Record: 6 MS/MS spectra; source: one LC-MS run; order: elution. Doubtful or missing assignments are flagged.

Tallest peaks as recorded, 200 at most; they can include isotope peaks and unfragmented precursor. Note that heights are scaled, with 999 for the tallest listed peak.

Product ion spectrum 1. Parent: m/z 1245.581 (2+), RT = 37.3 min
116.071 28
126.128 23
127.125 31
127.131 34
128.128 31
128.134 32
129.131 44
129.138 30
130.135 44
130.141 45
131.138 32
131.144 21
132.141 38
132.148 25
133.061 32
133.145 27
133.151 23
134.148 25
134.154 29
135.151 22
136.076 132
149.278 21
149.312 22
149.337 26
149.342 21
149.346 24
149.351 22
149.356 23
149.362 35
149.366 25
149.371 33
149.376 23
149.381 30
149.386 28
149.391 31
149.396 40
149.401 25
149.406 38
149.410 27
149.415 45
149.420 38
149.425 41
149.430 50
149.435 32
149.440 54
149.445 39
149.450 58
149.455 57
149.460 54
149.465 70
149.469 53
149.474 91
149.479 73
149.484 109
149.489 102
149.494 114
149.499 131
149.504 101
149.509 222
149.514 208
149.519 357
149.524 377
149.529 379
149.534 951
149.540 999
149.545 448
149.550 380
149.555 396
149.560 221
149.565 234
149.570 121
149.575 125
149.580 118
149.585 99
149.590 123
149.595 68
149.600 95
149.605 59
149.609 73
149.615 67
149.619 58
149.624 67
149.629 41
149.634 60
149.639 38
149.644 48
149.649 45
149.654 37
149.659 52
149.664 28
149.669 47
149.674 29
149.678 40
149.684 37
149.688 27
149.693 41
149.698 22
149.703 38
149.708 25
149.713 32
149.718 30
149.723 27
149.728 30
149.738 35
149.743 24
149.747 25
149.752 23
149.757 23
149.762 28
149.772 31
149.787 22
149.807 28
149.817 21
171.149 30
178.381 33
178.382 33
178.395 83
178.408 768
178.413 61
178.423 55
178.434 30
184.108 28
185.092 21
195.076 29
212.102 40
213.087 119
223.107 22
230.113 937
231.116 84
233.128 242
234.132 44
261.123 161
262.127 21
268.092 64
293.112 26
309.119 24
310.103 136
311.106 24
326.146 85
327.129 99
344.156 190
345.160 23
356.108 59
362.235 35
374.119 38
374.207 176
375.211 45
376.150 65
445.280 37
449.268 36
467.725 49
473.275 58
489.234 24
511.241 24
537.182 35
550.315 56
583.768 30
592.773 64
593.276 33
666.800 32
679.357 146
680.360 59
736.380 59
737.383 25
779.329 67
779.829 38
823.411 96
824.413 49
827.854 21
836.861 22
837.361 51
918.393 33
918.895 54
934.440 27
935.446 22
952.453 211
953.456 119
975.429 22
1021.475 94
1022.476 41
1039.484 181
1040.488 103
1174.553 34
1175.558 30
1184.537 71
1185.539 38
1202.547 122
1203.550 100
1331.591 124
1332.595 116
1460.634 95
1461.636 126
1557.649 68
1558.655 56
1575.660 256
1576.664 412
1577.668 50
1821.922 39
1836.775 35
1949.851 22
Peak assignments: 230.113 y2+; 344.156 y3+; 362.235 b1+; 449.268 b2+; 550.315 b3+; 679.357 b4+; 736.380 b5+; 823.411 b6+; 952.453 b7+; 1039.484 b8+; 1202.547 b9+; 1331.591 b10+; 1460.634 b11+; 1575.660 b12+; 212.102 y2-H2O+; 213.087 y2-NH3+; 326.146 y3-H2O+; 327.129 y3-NH3+; 934.440 b7-H2O+; 1021.475 b8-H2O+; 1184.537 b9-H2O+; 1557.649 b12-H2O+; 1174.553 a9+; 356.108 EED-H2O internal; 374.119 EED internal; 374.207 PYL internal; 376.150 DPY internal; 473.275 PYLV internal; 489.234 DPYL internal; 537.182 YEED internal; 136.076 Imm-Y; 126.128 reporter ion; 127.125 reporter ion; 127.131 reporter ion; 128.128 reporter ion; 128.134 reporter ion; 129.131 reporter ion; 129.138 reporter ion; 130.135 reporter ion; 130.141 reporter ion; 131.138 reporter ion; 131.144 reporter ion; 132.141 reporter ion; 132.148 reporter ion; 133.145 reporter ion; 133.151 reporter ion; 134.148 reporter ion; 134.154 reporter ion; 135.151 reporter ion; 231.116 y2+ isotope; 345.160 y3+ isotope; 375.211 PYL internal isotope; 680.360 b4+ isotope; 737.383 b5+ isotope; 824.413 b6+ isotope; 935.446 b7-H2O+ isotope; 953.456 b7+ isotope; 1022.476 b8-H2O+ isotope; 1040.488 b8+ isotope; 1175.558 a9+ isotope; 1185.539 b9-H2O+ isotope; 1203.550 b9+ isotope; 1332.595 b10+ isotope; 1461.636 b11+ isotope; 1558.655 b12-H2O+ isotope; 1576.664 b12+ isotope; 1577.668 b12+ 2nd isotope
Possible identities: {"(tmtpro)-GSTEGSESYEEDPYLVVNPN": 0.99}
Elemental formula: C101[13C]7H161N23[15N]2O42
Taxon: Homo sapiens
Observed mass: 2489.147 Da
Stretches of unproven order: P13-V17, P19-N20

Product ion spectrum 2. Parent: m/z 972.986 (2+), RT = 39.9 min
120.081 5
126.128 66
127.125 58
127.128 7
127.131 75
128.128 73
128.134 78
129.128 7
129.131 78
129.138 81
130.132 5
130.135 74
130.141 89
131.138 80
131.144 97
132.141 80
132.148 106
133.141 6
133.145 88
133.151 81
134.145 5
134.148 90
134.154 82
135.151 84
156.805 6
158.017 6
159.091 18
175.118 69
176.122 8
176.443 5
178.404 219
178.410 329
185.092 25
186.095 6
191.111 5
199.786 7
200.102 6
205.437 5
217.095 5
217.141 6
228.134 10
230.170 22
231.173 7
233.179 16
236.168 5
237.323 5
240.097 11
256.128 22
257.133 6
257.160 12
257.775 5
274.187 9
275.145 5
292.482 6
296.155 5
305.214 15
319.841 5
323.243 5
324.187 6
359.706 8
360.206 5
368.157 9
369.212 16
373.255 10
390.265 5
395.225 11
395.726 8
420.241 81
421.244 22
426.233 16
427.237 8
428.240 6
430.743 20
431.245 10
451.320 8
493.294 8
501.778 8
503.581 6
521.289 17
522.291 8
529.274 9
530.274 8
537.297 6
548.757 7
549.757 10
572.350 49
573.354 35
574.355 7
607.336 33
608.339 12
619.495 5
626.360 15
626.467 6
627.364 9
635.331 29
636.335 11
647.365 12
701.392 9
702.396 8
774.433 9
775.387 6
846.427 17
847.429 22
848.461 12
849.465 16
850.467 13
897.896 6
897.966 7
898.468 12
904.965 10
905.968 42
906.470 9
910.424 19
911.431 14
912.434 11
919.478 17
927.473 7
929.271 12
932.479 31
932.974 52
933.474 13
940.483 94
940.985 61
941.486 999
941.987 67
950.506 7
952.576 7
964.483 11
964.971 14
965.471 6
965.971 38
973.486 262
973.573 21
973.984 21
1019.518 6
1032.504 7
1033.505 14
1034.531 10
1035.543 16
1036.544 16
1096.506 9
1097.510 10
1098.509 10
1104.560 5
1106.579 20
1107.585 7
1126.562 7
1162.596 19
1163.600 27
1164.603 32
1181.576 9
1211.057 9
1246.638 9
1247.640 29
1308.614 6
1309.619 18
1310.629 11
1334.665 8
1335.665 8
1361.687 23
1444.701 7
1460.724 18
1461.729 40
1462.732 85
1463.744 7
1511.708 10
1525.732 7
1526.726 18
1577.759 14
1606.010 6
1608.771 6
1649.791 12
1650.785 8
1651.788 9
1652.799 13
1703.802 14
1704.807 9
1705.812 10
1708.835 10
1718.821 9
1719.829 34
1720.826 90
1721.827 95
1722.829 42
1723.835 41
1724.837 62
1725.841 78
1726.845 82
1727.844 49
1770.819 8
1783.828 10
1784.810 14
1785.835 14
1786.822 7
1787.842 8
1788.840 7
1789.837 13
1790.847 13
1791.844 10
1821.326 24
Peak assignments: 175.118 y1+; 274.187 y2+; 373.255 y3+; 572.350 y5+; 701.392 y6+; 848.461 y7+; 1034.531 y8+; 1162.596 y10+; 420.241 b1+; 521.289 b2+; 635.331 b3+; 910.424 b6+; 1096.506 b7+; 257.160 y2-NH3+; 1460.724 y13-CH4SO+; 775.387 b5-CH4SO+; 846.427 b6-CH4SO+; 1032.504 b7-CH4SO+; 1308.614 b9-CH4SO+; 493.294 a2+; 607.336 a3+; 940.483 parent-CH4SO++; 120.081 Imm-F; 159.091 Imm-W; 305.214 tag ion; 126.128 reporter ion; 127.125 reporter ion; 127.128 reporter ion; 127.131 reporter ion; 128.128 reporter ion; 128.134 reporter ion; 129.128 reporter ion; 129.131 reporter ion; 129.138 reporter ion; 130.132 reporter ion; 130.135 reporter ion; 130.141 reporter ion; 131.138 reporter ion; 131.144 reporter ion; 132.141 reporter ion; 132.148 reporter ion; 133.141 reporter ion; 133.145 reporter ion; 133.151 reporter ion; 134.145 reporter ion; 134.148 reporter ion; 134.154 reporter ion; 135.151 reporter ion; 176.122 y1+ isotope; 421.244 b1+ isotope; 522.291 b2+ isotope; 573.354 y5+ isotope; 574.355 y5+ 2nd isotope; 608.339 a3+ isotope; 636.335 b3+ isotope; 702.396 y6+ isotope; 847.429 b6-CH4SO+ isotope; 849.465 y7+ isotope; 850.467 y7+ 2nd isotope; 911.431 b6+ isotope; 912.434 b6+ 2nd isotope; 940.985 parent-CH4SO++ isotope; 1033.505 b7-CH4SO+ isotope; 1035.543 y8+ isotope; 1036.544 y8+ 2nd isotope; 1097.510 b7+ isotope; 1098.509 b7+ 2nd isotope; 1163.600 y10+ isotope; 1164.603 y10+ 2nd isotope; 1309.619 b9-CH4SO+ isotope; 1310.629 b9-CH4SO+ 2nd isotope; 1461.729 y13-CH4SO+ isotope
Possible identities: {"(tmtpro)-DTNM(ox)GAWFEAQVVR at M+1": 0.90}
Elemental formula: C79[13C]7H131N21[15N]2O26S
Taxon: Homo sapiens
Observed mass: 1943.957 Da (M+1 peak)
Stretches of unproven order: G5-A6, A10-Q11

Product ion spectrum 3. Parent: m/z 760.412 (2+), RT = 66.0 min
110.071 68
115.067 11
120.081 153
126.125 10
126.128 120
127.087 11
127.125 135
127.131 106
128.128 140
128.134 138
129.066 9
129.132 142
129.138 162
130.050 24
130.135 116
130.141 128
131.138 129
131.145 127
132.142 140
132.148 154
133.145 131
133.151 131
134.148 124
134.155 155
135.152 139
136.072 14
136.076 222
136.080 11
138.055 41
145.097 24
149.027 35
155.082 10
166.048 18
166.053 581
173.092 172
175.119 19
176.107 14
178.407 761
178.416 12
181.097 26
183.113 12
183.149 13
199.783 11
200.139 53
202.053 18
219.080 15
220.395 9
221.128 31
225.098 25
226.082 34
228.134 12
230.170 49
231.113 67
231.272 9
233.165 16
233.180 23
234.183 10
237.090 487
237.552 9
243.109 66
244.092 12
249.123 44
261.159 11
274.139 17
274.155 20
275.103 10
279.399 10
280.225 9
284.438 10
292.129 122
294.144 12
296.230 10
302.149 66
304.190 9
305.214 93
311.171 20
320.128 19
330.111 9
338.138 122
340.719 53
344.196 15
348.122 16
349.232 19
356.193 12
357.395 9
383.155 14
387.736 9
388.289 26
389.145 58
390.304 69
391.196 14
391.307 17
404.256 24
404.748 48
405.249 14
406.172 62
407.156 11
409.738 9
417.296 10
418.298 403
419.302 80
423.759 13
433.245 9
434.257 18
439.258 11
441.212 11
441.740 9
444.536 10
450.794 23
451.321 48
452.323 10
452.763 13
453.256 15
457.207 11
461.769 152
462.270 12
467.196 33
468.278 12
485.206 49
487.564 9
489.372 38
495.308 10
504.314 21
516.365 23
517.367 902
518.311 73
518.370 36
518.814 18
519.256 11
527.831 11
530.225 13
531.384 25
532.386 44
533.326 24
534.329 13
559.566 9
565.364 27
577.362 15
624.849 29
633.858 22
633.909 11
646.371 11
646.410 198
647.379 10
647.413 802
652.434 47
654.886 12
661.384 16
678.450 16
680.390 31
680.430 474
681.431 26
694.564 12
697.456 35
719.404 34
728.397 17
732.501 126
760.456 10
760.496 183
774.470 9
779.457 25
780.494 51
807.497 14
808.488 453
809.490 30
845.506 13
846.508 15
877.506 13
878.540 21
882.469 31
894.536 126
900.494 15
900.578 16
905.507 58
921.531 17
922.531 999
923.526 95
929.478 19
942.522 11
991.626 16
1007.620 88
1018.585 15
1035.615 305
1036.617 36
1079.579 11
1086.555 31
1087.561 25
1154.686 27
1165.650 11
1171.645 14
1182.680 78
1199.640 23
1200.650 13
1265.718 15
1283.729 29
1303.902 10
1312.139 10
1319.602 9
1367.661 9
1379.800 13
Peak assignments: 166.053 y1+; 237.090 y2+; 338.138 y3+; 485.206 y4+; 418.298 b1+; 517.367 b2+; 680.430 b3+; 808.488 b4+; 922.531 b5+; 1035.615 b6+; 1182.680 b7+; 1283.729 b8+; 173.092 y2-CH4SO+; 219.080 y2-H2O+; 274.139 y3-CH4SO+; 320.128 y3-H2O+; 467.196 y4-H2O+; 905.507 b5-NH3+; 1018.585 b6-NH3+; 1165.650 b7-NH3+; 1265.718 b8-H2O+; 390.304 a1+; 489.372 a2+; 652.434 a3+; 780.494 a4+; 894.536 a5+; 1007.620 a6+; 1154.686 a7+; 200.139 NI-CO internal; 221.128 FT-CO internal; 228.134 NI internal; 231.113 FT-H2O internal; 233.165 IF-CO internal; 243.109 QN internal; 249.123 FT internal; 261.159 IF internal; 292.129 YQ internal; 356.193 QNI internal; 391.196 VYQ internal; 406.172 YQN internal; 433.245 IFTA internal; 519.256 YQNI internal; 120.081 Imm-F; 136.076 Imm-Y; 305.214 tag ion; 126.125 reporter ion; 126.128 reporter ion; 127.125 reporter ion; 127.131 reporter ion; 128.128 reporter ion; 128.134 reporter ion; 129.132 reporter ion; 129.138 reporter ion; 130.135 reporter ion; 130.141 reporter ion; 131.138 reporter ion; 131.145 reporter ion; 132.142 reporter ion; 132.148 reporter ion; 133.145 reporter ion; 133.151 reporter ion; 134.148 reporter ion; 134.155 reporter ion; 135.152 reporter ion; 391.307 a1+ isotope; 419.302 b1+ isotope; 518.370 b2+ isotope; 681.431 b3+ isotope; 809.490 b4+ isotope; 923.526 b5+ isotope; 1036.617 b6+ isotope
Possible identities: {"(tmtpro)-LVYQNIFTAM(ox)": 0.99}
Elemental formula: C64[13C]7H111N13[15N]2O19S
Observed mass: 1518.809 Da
Stretches of unproven order: none

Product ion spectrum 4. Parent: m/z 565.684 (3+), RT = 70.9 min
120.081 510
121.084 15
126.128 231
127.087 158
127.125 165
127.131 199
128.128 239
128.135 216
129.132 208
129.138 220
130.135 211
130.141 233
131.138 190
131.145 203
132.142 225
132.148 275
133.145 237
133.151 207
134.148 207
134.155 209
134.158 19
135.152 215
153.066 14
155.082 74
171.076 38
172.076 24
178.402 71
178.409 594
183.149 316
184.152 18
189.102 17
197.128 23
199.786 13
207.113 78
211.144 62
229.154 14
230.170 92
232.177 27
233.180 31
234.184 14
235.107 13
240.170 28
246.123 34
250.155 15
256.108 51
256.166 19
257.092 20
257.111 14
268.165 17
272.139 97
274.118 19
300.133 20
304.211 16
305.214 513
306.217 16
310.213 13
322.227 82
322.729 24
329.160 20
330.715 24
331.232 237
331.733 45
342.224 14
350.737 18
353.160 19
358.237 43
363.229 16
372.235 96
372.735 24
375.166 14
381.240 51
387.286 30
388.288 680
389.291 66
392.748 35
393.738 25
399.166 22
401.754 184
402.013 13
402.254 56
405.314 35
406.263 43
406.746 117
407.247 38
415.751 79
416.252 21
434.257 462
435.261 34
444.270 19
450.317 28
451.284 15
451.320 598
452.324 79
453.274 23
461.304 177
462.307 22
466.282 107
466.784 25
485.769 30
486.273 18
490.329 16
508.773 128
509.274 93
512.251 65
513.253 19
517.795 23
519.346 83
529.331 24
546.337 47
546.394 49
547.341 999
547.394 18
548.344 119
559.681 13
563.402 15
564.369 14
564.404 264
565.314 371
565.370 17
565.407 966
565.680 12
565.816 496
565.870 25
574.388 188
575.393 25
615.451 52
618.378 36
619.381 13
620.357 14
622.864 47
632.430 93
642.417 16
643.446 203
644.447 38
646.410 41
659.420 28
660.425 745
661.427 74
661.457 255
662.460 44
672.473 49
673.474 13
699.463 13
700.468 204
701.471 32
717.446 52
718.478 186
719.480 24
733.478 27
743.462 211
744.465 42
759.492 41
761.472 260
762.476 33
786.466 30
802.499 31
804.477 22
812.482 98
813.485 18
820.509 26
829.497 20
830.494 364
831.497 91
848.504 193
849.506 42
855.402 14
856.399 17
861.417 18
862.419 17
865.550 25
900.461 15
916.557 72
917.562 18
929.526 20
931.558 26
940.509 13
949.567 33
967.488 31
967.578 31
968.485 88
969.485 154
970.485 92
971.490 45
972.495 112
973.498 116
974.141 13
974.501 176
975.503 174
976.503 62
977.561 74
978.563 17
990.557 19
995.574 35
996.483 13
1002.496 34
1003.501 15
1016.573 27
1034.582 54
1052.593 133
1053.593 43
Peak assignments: nothing assigned
Possible identities: no peptide assigned
Observed mass: 1694.030 Da

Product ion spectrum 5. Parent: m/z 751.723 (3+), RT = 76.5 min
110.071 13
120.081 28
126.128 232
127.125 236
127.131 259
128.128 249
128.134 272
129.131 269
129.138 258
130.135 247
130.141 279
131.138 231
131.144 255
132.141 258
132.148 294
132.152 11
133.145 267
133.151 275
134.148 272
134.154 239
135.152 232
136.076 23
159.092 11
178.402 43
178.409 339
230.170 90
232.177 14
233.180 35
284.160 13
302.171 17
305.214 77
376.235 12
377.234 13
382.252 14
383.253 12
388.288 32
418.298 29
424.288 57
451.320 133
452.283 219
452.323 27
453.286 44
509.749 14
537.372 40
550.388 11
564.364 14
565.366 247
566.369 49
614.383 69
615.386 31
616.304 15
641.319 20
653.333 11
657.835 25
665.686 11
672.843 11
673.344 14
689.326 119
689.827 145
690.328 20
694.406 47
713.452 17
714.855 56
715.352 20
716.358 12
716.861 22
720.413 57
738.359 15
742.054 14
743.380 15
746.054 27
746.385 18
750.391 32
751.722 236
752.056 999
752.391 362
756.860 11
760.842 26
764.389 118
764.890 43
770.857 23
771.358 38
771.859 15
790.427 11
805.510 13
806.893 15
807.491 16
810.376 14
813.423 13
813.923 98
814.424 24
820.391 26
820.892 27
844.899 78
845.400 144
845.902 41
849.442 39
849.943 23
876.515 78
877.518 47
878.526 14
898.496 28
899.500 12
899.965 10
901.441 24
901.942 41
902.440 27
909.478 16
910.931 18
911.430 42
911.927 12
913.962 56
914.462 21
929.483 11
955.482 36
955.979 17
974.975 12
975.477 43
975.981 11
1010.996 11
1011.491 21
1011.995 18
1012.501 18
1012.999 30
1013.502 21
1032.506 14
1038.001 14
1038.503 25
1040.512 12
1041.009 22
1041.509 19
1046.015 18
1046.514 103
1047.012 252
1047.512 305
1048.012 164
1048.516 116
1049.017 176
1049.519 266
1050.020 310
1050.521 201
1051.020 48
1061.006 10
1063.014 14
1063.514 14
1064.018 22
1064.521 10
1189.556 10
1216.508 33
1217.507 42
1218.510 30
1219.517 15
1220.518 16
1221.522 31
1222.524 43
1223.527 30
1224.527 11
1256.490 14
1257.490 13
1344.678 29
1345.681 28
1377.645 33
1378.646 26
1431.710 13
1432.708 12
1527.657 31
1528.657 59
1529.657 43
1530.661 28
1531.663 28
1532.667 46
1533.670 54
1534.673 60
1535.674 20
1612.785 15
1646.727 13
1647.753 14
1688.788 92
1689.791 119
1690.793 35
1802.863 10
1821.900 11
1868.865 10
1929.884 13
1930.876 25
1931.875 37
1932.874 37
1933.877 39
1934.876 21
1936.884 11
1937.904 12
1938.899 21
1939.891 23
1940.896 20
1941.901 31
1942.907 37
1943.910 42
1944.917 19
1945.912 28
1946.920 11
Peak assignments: 451.320 y1+; 614.383 y2+; 713.452 y3+; 876.515 y4+; 1344.678 y8+; 672.843 y8++; 1431.710 y9+; 1688.788 y11+; 844.899 y11++; 901.441 y12++; 452.283 b1+; 565.366 b2+; 909.478 b5+; 1377.645 b9+; 424.288 a1+; 537.372 a2+; 746.054 parent-NH3+++; 751.722 parent+++; 120.081 Imm-F; 136.076 Imm-Y; 305.214 tag ion; 126.128 reporter ion; 127.125 reporter ion; 127.131 reporter ion; 128.128 reporter ion; 128.134 reporter ion; 129.131 reporter ion; 129.138 reporter ion; 130.135 reporter ion; 130.141 reporter ion; 131.138 reporter ion; 131.144 reporter ion; 132.141 reporter ion; 132.148 reporter ion; 132.152 reporter ion; 133.145 reporter ion; 133.151 reporter ion; 134.148 reporter ion; 134.154 reporter ion; 135.152 reporter ion; 452.323 y1+ isotope; 453.286 b1+ isotope; 566.369 b2+ isotope; 615.386 y2+ isotope; 673.344 y8++ isotope; 746.385 parent-NH3+++ isotope; 845.400 y11++ isotope; 845.902 y11++ 2nd isotope; 877.518 y4+ isotope; 878.526 y4+ 2nd isotope; 901.942 y12++ isotope; 902.440 y12++ 2nd isotope; 1345.681 y8+ isotope; 1378.646 b9+ isotope; 1432.708 y9+ isotope; 1689.791 y11+ isotope; 1690.793 y11+ 2nd isotope
Possible identities: {"(tmtpro)-FIPC(cam)SPFSDYVYK(tmtpro) plus a sodium ion in place of a proton (+21.982 Da), site not determined": 0.90}
Taxon: Homo sapiens
Observed mass: 2252.147 Da

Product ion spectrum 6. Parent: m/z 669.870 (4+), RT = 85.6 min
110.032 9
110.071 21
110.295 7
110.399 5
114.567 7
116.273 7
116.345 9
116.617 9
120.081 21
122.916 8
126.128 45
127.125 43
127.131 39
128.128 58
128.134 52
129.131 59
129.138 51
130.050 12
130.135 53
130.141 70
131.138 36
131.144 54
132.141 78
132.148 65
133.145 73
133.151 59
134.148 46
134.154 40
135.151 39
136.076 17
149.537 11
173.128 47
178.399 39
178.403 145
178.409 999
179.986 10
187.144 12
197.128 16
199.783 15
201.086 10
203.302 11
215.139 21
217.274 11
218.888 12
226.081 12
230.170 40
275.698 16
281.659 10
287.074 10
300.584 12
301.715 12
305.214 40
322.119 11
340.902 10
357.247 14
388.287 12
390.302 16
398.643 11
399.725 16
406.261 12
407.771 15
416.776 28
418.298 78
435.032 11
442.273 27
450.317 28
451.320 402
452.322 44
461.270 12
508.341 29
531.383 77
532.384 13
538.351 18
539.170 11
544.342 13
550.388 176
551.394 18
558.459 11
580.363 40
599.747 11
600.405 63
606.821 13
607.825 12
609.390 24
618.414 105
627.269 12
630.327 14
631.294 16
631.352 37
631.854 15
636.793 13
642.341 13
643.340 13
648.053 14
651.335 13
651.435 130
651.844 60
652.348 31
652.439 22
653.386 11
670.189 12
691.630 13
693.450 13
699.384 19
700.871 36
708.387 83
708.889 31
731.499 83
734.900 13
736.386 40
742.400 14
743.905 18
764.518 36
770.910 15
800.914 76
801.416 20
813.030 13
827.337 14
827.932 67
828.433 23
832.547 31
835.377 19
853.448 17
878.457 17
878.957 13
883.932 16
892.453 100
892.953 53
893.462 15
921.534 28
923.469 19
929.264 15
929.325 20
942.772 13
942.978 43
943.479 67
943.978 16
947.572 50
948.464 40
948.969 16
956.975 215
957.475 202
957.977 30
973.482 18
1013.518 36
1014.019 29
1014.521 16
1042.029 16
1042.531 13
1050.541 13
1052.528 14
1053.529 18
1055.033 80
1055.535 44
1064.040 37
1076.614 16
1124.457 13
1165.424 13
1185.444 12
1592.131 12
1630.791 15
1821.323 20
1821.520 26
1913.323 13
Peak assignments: 451.320 y1+; 550.388 y2+; 275.698 y2++; 651.435 y3+; 764.518 y4+; 651.844 y9++; 708.387 y10++; 743.905 y11++; 973.482 y15++; 418.298 b1+; 531.383 b2+; 618.414 b3+; 731.499 b4+; 832.547 b5+; 947.572 b6+; 1076.614 b7+; 699.384 y10-H2O++; 734.900 y11-H2O++; 600.405 b3-H2O+; 390.302 a1+; 305.214 tag ion; 126.128 reporter ion; 127.125 reporter ion; 127.131 reporter ion; 128.128 reporter ion; 128.134 reporter ion; 129.131 reporter ion; 129.138 reporter ion; 130.135 reporter ion; 130.141 reporter ion; 131.138 reporter ion; 131.144 reporter ion; 132.141 reporter ion; 132.148 reporter ion; 133.145 reporter ion; 133.151 reporter ion; 134.148 reporter ion; 134.154 reporter ion; 135.151 reporter ion; 452.322 y1+ isotope; 532.384 b2+ isotope; 551.394 y2+ isotope; 652.348 y9++ isotope; 652.439 y3+ isotope; 708.889 y10++ isotope
Possible identities: {"(tmtpro)-LISLTDENALSGNEELTVK(tmtpro) with a sodium ion in place of a proton (+21.982 Da) (unlocalised)": 0.90}
Taxon: Homo sapiens
Observed mass: 2675.451 Da

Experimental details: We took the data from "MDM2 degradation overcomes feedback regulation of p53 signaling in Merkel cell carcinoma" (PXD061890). Material from Homo sapiens was analysed. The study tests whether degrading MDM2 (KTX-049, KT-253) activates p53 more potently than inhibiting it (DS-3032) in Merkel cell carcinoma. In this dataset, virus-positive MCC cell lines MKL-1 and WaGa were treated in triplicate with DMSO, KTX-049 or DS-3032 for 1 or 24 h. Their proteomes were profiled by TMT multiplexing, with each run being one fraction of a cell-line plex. The peptides result from digestion with trypsin. For these measurements the instrument was Orbitrap Fusion Lumos and fragmentation was done by HCD.